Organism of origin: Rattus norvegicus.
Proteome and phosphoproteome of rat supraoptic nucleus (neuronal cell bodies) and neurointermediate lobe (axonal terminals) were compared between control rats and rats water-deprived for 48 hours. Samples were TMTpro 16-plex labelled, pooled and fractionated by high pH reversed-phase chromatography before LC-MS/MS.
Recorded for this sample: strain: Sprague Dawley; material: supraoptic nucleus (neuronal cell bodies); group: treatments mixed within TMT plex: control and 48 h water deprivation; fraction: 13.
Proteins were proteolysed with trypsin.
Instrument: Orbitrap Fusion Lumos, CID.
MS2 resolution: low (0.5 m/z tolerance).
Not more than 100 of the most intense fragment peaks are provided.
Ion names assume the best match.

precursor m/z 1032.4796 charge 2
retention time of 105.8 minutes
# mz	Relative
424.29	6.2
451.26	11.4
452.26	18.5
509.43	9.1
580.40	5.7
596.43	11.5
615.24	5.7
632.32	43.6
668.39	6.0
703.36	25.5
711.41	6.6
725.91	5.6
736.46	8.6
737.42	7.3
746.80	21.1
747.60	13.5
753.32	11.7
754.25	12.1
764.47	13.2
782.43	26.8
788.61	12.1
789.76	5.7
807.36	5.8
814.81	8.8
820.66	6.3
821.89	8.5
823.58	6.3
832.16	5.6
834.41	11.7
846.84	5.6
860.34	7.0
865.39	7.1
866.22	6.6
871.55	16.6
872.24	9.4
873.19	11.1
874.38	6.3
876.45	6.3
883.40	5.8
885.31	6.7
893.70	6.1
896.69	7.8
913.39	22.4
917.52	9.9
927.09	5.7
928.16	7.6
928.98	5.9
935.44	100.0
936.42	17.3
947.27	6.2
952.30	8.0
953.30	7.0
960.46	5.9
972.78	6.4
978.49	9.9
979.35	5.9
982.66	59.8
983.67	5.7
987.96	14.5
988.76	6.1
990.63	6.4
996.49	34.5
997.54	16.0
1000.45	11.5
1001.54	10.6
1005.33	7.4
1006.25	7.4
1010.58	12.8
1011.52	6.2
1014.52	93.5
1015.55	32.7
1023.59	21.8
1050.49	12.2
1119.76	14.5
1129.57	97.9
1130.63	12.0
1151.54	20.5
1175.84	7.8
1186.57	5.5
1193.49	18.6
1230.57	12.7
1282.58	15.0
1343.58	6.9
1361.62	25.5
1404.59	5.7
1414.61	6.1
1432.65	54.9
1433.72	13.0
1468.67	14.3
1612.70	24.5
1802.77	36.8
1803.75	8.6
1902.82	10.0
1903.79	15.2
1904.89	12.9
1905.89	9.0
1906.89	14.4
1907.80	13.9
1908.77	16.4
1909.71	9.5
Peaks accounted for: 935.44 (y9), 1129.57 (b7), 1014.52 (b6), 1432.65 (b10), 632.32 (y6), 1802.77 (b14), 996.49 (b6-H2O), 1015.55 (b6 13C), 782.43 (b4), 1361.62 (b9), 703.36 (y7), 1612.70 (y15), 913.39 (b5), 1023.59 (p-H2O++), 1151.54 (y11), 452.26 (b1), 936.42 (y9 13C), 997.54 (b6-H2O 13C), 1282.58 (y12), 1468.67 (y13), 764.47 (b4-H2O), 1433.72 (b10 13C), 1230.57 (b8), 1050.49 (y10), 1130.63 (b7 13C), 834.41 (y8), 596.43 (b3), 917.52 (y9-H2O), 509.43 (b2), 1803.75 (b14 13C), 1343.58 (b9-H2O), 424.29 (a1), 1414.61 (b10-H2O), 615.24 (y6-NH3), 1404.59 (a10), 725.91 (y13-H2O++)
Potential peptides:
#1 [TMTpro]-FGSWMTDTMAPSADSR (prob. 99%)
Modifications: a TMTpro tag on the N-terminus
Calculated monoisotopic mass: 2062.9413 Da
Error: +1.6 ppm
Matched intensity: 59%
Backbone bonds with an ion: 11 of 15
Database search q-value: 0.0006
Source protein: Noelin-2 (Olfm2, Q568Y7)
Protein positions: 238-253
Measured neutral mass: 2062.945 Da
Residues whose order the peaks leave open: P11-D14, S15-R16